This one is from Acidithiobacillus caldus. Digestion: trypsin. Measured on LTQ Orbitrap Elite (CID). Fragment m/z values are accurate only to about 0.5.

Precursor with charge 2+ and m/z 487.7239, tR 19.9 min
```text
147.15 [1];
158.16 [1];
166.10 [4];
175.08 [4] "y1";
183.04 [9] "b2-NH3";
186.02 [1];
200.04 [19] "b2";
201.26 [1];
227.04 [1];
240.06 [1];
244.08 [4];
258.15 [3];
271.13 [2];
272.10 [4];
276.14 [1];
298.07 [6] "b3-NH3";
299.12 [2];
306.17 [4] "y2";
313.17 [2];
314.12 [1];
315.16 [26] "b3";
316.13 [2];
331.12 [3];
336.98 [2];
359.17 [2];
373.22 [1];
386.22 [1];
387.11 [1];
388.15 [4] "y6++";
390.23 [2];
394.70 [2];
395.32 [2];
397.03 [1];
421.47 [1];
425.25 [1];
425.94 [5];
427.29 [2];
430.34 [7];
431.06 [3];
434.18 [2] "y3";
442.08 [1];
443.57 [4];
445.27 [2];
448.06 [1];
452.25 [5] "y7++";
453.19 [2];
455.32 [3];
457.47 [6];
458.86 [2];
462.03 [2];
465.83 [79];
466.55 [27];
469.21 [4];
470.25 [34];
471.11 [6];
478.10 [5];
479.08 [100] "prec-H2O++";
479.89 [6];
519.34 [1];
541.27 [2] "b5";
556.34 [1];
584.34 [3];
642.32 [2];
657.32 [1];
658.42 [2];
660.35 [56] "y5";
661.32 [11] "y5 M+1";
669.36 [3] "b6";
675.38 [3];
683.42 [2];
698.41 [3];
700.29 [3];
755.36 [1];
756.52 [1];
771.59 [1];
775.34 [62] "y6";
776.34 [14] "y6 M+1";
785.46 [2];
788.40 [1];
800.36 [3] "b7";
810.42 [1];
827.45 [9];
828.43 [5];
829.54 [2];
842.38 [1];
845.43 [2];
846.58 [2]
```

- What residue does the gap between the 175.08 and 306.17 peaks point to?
  Here the gap is 131.09, a match for methionine (M) with its residue mass of 131.04.

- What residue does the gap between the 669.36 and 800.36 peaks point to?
  The difference is 131.00, which corresponds to methionine (M), residue mass 131.04.

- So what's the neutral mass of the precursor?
  Computed: 973.433 Da. Method: (m/z − 1.00728) × 2.

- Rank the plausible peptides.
  AQDPEQMR (confidence 0.99)

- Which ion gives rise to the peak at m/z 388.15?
  That peak, m/z 388.15, is y6++: the last 6 residues (DPEQMR), charge 2+.

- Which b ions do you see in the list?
  b2, b3, b5, b6 and b7.

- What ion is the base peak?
  m/z 479.08, ion prec-H2O++, the whole peptide after loss of water.

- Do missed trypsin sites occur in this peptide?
  It has none.